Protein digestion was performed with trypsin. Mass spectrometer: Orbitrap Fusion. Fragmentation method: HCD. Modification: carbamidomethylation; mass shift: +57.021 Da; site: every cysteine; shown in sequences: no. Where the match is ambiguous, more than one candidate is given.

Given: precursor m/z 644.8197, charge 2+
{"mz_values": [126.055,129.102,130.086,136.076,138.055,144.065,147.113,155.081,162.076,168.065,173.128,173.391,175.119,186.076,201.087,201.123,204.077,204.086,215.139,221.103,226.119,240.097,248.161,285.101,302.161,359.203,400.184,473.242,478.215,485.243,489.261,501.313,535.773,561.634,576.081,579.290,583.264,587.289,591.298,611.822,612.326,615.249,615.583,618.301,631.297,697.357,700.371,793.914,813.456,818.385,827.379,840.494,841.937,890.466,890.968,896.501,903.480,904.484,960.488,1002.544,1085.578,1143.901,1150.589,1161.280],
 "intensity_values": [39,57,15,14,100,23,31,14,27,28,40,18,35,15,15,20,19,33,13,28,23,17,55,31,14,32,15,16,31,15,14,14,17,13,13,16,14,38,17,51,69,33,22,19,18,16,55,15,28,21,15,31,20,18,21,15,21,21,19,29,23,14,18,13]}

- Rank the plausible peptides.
  1. AEQM(ox)LINNPSR - confident, 99%

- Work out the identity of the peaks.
  y1: 175.119
b2: 201.087
y3: 359.203
y4: 473.242
y9-H2O^2: 535.773
y5: 587.289
y6: 700.371
y7: 813.456
y8: 960.488

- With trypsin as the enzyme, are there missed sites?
  None present.

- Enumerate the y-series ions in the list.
  y1, y3, y4, y5, y6, y7 and y8.

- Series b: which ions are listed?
  b2.

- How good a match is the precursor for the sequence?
  Calculated m/z: 644.8193; error: +0.6 ppm.